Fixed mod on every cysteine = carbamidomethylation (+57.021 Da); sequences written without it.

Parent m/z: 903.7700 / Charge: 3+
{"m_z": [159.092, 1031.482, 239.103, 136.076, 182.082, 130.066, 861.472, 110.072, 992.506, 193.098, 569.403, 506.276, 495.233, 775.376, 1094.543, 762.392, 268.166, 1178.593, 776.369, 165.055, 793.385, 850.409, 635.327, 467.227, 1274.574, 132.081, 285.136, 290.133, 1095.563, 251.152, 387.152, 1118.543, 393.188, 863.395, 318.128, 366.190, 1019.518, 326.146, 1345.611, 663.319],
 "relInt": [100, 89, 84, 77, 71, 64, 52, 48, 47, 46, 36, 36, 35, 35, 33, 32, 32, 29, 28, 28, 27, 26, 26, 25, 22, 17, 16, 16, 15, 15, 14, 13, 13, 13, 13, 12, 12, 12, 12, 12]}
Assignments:
182.082 → y1
239.103 → y2
776.369 → y7
863.395 → y8
1031.482 → y10
1274.574 → y12
1345.611 → y13
495.233 → b4
663.319 → b6
762.392 → b7
861.472 → b8
992.506 → b9
1178.593 → b10
775.376 → b14++
850.409 → y16-H2O++
635.327 → a6
251.152 → HL internal
268.166 → PAV internal
290.133 → MW-CO internal
318.128 → MW internal
393.188 → PASH internal
467.227 → SHLE internal
506.276 → PASHL internal
110.072 → imm(H)
136.076 → imm(Y)
159.092 → imm(W)
Proposed peptides:
1) DKNHPAVVMWSVANEPASHLESAGY, very strong, 99%
Formula: C119H177N33O38S | Precursor error: +8.4 ppm | Species: Homo sapiens

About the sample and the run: Organism of origin: Homo sapiens. Fragmentation = HCD.